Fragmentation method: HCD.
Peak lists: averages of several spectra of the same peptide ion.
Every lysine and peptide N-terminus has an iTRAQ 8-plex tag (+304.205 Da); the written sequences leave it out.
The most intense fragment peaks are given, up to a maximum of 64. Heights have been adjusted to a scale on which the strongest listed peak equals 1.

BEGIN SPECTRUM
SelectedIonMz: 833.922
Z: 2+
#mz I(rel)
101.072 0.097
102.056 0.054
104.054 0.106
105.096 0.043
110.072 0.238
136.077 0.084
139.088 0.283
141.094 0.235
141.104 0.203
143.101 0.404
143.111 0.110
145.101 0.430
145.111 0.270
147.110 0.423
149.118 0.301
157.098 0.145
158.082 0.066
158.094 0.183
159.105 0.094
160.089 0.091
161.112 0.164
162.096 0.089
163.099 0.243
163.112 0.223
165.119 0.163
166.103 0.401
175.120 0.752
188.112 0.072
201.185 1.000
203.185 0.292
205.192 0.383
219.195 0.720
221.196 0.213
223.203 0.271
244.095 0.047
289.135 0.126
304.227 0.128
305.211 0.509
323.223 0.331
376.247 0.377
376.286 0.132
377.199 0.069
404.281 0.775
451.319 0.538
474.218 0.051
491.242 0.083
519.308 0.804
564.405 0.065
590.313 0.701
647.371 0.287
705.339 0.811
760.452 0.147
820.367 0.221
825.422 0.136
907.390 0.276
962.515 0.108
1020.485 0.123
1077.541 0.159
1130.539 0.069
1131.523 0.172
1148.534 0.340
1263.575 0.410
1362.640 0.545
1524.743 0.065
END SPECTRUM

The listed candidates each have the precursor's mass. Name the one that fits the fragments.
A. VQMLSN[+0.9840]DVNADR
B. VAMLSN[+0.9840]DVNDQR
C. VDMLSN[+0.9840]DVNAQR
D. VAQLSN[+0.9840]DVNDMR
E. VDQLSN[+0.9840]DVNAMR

It is E, VDQLSN[+0.9840]DVNAMR.

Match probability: 99%
Interpreted peaks: y1 = 175.12, y3 = 377.20, y4 = 491.24, y5 = 590.31, y6 = 705.34, y7 = 820.37, y8 = 907.39, y9 = 1020.49, y10 = 1148.53, y11 = 1263.58, b1 = 404.28, b2 = 519.31, b3 = 647.37, b4 = 760.45, b6 = 962.52, b7 = 1077.54, y1-NH3 = 158.09, y2-NH3 = 289.14, y4-NH3 = 474.22, y10-H2O = 1130.54, y10-NH3 = 1131.52, a1 = 376.29, precursor-NH3++ = 825.42, int DQ = 244.10, imm. Q = 101.07, imm. M = 104.05, intact tag = 305.21